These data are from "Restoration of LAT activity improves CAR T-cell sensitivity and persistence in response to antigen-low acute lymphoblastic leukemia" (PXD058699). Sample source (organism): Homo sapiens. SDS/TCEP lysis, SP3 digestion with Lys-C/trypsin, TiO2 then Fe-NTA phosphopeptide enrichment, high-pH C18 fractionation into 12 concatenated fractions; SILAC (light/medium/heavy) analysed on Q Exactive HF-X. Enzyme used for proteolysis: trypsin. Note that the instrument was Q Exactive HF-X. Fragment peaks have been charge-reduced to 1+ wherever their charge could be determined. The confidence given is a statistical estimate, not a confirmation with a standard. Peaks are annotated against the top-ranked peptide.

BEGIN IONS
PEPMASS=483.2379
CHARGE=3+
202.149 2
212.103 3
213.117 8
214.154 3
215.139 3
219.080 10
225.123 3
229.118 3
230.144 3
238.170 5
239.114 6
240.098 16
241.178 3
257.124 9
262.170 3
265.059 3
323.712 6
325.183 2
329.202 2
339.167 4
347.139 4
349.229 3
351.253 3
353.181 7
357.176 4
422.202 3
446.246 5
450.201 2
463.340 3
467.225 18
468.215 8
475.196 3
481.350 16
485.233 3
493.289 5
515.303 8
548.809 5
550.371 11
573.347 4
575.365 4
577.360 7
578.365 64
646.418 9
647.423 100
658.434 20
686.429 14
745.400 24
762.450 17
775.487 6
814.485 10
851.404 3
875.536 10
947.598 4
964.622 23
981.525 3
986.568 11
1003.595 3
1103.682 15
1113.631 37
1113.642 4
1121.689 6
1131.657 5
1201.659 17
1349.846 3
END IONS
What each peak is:
  647.423 y6-98
  745.400 y6
  762.450 y7-98
  481.350 y4
  550.371 y5-98
  875.536 y8-98
  219.080 b2
  1131.657 y10-98
  357.176 int QLD
  347.139 b3
  1003.595 y9-98
  463.340 y4-18
  475.196 b4
  485.233 int QQLD
  241.178 y4^2
  422.202 y7-17^2
Leading candidate: SMQQLDPS[Phospho]PAR[Label:13C(6)]K[Label:2H(4)] 0.99
Share of listed intensity explained: 35%
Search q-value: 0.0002
From protein: Kinetochore-associated protein DSN1 homolog (DSN1, Q9H410)
Location: 324-335
Species: Homo sapiens